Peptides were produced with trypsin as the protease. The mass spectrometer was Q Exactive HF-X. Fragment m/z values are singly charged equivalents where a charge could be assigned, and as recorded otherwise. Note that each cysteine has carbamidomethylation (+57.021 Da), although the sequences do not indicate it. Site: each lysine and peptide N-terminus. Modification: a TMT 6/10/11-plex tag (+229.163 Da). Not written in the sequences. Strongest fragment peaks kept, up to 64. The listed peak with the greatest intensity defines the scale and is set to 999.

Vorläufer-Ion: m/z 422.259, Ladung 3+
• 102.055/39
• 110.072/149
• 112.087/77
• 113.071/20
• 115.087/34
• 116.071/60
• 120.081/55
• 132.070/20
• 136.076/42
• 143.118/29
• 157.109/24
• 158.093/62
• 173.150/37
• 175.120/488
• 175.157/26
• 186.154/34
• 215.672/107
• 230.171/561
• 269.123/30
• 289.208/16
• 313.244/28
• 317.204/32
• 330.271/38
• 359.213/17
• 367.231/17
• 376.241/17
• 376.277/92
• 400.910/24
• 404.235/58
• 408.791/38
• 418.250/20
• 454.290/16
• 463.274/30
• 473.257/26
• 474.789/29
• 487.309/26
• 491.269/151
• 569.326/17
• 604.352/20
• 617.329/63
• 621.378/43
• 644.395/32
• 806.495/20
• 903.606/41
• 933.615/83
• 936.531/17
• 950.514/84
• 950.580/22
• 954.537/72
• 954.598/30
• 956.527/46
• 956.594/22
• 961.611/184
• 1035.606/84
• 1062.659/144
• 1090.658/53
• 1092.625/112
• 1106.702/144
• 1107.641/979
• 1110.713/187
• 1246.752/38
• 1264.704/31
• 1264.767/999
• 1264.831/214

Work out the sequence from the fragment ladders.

The uncharged mass of the precursor at m/z 422.259 (3+) is 1263.755 Da.

b series, N-terminal end first, starting from the mass of a proton (1.007):
b1 317.204: +316.197 = S with the terminal +229.16
b2 404.235: +87.031 = S
b3 491.269: +87.034 = S
b4 604.352: +113.083 = L/I
b5 961.611: +357.259 = K(+229.16)
b6 1090.658: +129.047 = E
Going from the last b ion to the whole peptide (MH+ minus water): 156.09 = R

SSSLKER is the matched peptide, and its calculated mass is 1263.755 Da. Note that the steps do not separate L from I.

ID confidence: 0.99
Ions assigned: Imm-E = 102.055, Imm-R-NH3 = 112.087, y1-H2O = 157.109, y1-NH3 = 158.093, y1 = 175.120, cleaved tag = 230.171, a1 = 289.208, b1 = 317.204, a2 = 376.241, b2 = 404.235, a3 = 463.274, b3-H2O = 473.257, y6++ = 474.789, b3 = 491.269, b4 = 604.352, y3-NH3 = 644.395, a5 = 933.615, b5 = 961.611, a6 = 1062.659, b6 = 1090.658, prec = 1264.767